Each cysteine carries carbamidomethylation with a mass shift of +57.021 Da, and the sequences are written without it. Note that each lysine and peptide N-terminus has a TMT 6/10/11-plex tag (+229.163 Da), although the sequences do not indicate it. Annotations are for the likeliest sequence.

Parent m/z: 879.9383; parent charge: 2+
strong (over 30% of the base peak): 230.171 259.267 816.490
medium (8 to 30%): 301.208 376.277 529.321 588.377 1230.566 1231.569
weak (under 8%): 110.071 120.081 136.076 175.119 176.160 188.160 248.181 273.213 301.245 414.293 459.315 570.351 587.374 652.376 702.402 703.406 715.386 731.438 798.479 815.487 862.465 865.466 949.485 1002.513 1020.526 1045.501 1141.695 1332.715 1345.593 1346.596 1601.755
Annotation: 175.119 = y1 +R | 1230.566 = y10 | 1345.593 = y11 +N[Deamidated] | 301.208 = b1 +A | 414.293 = b2 +I | 529.321 = b3 +N[Deamidated] | 715.386 = b5 +GE | 949.485 = b7 +FS | 1020.526 = b8 +A | 1002.513 = b8-H2O | 273.213 = a1 | 120.081 = imm(F) | 136.076 = imm(Y) | 230.171 = tag ion | 1231.569 = y10+i
Proposed sequence: AIN[Deamidated]GEFSAIQCYR (confidence 99%)
Calculated monoisotopic mass: 1757.8610 Da | Matched intensity: 28% | Bonds covered: 7 of 12 | Protein: Uncharacterized protein YhjR (yhjR, O07572) | Location: 25-37 | Protein's organism: Bacillus subtilis | Precursor neutral mass: 1757.862 Da

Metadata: Organism of origin: Bacillus subtilis PY79. Digestion: trypsin. MS used: Orbitrap Fusion.